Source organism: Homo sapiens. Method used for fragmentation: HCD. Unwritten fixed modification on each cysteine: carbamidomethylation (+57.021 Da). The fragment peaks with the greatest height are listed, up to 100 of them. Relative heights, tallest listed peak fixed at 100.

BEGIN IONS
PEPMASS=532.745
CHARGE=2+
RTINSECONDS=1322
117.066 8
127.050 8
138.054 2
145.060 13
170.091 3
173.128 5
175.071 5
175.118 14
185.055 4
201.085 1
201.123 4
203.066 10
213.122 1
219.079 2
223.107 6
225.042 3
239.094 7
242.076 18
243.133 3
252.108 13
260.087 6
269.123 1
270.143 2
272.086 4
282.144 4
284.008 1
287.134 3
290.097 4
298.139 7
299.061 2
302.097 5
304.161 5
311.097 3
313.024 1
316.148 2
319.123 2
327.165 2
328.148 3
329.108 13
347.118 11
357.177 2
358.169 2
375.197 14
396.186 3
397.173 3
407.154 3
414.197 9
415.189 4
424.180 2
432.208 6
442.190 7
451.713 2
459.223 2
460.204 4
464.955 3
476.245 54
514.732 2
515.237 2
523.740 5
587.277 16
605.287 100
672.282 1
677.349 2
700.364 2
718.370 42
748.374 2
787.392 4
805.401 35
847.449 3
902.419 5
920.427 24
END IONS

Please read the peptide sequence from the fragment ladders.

Since the precursor at m/z 532.745 has charge 2+, its neutral mass is 1063.475 Da.

y ions: C-terminus first, starting mass water plus a proton (19.018):
y1 175.118: +156.100 = R
y2 304.161: +129.043 = E
y3 375.197: +71.036 = A
y4 476.245: +101.048 = T
y5 605.287: +129.042 = E
y6 718.370: +113.083 = L/I
y7 805.401: +87.031 = S
y8 920.427: +115.026 = D
Whole peptide (MH+) minus the last y ion: 144.06 = a gap that fits G + S (order open)

Start at 1.007 (a proton) and follow the b series from the N-terminus:
b2 145.060: +144.053 = a gap that fits G + S (order open)
b3 260.087: +115.027 = D
b4 347.118: +87.031 = S
b5 460.204: +113.086 = L/I

Together the steps give (144.053 Da)DSLETAER, with each open stretch written as its mass. Any L could be I.

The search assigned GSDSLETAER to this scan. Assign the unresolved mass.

144.053 = GS (calculated 144.053)
Peptide mass: 1063.478 Da (calculated).

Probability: 0.99
Ions assigned: 175.118 -> y1, 304.161 -> y2, 375.197 -> y3, 476.245 -> y4, 605.287 -> y5, 718.370 -> y6, 805.401 -> y7, 920.427 -> y8, 145.060 -> b2, 260.087 -> b3, 347.118 -> b4, 460.204 -> b5, 287.134 -> y2-NH3, 358.169 -> y3-NH3, 459.223 -> y4-NH3, 587.277 -> y5-H2O, 700.364 -> y6-H2O, 787.392 -> y7-H2O, 902.419 -> y8-H2O, 451.713 -> y8-H2O++, 127.050 -> b2-H2O, 242.076 -> b3-H2O, 329.108 -> b4-H2O, 442.190 -> b5-H2O, 672.282 -> b7-H2O, 117.066 -> a2, 319.123 -> a4, 432.208 -> a5, 523.740 -> p-H2O++, 173.128 -> internal SL-CO, 175.071 -> internal SD-CO, 185.055 -> internal SD-H2O, 201.085 -> internal AE, 201.123 -> internal SL, 203.066 -> internal SD, 243.133 -> internal LE, 272.086 -> internal SDS-H2O, 290.097 -> internal SDS, 298.139 -> internal DSL-H2O, 316.148 -> internal DSL